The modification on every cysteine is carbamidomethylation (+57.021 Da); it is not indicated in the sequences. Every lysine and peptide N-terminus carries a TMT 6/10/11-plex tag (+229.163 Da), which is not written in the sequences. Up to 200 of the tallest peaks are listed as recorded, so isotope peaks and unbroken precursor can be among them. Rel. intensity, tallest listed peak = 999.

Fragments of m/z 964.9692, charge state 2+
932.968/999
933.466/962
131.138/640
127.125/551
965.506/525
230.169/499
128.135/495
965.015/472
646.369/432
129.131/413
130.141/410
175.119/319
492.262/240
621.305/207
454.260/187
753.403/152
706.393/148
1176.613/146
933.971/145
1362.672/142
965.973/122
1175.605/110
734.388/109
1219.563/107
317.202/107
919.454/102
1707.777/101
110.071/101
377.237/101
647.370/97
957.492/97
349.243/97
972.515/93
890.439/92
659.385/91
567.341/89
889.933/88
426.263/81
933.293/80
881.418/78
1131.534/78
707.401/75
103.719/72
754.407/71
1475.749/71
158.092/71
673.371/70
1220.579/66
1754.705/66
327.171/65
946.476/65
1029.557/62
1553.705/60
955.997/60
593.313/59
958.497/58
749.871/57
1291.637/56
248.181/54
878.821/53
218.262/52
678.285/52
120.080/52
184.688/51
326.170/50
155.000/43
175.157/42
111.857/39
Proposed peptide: FDEIM(+15.99)EASDGIMVAR
ID confidence: very strong
Chemical formula: C79[13C]4H134N19[15N]O28S2
Mass error: +0.8 ppm
Bond coverage: 8 of 14
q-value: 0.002
Assignments: 120.08 imm. F, 127.13 reporter ion, 128.14 reporter ion, 129.13 reporter ion, 130.14 reporter ion, 131.14 reporter ion, 158.09 y(1)-17, 175.12 y(1), 230.17 cleaved tag, 349.24 a(1), 377.24 b(1), 492.26 b(2), 593.31 a(3), 621.31 b(3), 646.37 y(6), 647.37 y(6) M+1, 706.39 a(4), 707.40 a(4) M+1, 734.39 b(4), 881.42 b(5), 919.45 y(9), 932.97 precursor-64(2+), 933.47 precursor-64(2+) M+1, 933.97 precursor-64(2+) M+2, 1131.53 y(11)-64, 1219.56 b(9)-64

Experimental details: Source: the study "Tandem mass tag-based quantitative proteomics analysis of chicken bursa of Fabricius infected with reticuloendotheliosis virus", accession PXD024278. Taxonomy: Gallus gallus. The sample: strain: specific-pathogen-free chicken; material: bursa of Fabricius; fraction: 5. Digestion was done with trypsin. The fragmentation method was HCD, and the measurements were made on Q Exactive Plus.